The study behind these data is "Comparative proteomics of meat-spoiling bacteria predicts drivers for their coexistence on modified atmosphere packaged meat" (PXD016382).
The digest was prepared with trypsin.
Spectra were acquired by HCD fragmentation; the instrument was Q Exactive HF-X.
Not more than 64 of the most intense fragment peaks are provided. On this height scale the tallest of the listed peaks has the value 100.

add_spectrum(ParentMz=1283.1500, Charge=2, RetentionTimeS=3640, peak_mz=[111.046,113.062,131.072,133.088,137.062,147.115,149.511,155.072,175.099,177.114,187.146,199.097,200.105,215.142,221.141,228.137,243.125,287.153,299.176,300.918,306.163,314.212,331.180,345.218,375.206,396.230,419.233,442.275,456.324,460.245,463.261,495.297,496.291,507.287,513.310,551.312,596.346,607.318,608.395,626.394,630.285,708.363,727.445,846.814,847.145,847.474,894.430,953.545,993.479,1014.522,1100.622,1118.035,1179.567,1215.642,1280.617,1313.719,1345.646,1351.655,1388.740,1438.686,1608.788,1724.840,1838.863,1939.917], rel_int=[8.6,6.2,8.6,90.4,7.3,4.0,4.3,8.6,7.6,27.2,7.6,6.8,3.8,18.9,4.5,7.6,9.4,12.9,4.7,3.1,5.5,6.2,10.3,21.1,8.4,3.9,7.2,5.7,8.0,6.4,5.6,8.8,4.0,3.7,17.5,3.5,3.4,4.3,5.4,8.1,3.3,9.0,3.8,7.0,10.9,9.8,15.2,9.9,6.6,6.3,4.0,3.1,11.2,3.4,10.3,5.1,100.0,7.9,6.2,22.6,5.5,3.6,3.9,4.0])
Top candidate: TLVQALTDN(deam)GISATGEVGETFDPTK, probability 95%
Formula: C110H177N27O43; Theoretical neutral mass: 2564.2494 Da; Share of listed intensity explained: 32%; Residues the ladder does not order: T1-L2, D8-N9, G15-V17, G18-E19, P23-T24
Peak identities: {"y1": 147.115, "y3": 345.218, "y4": 460.245, "y5": 607.318, "y6": 708.363, "y8": 894.430, "y11": 1179.567, "y12": 1280.617, "y13": 1351.655, "y14": 1438.686, "y16": 1608.788, "y18": 1838.863, "y19": 1939.917, "b2": 215.142, "b3": 314.212, "b4": 442.275, "b5": 513.310, "b6": 626.394, "b7": 727.445, "b10": 1014.522, "y22-NH3(2+)": 1118.035, "b5-H2O": 495.297, "a2": 187.146, "int(VQA)": 299.176}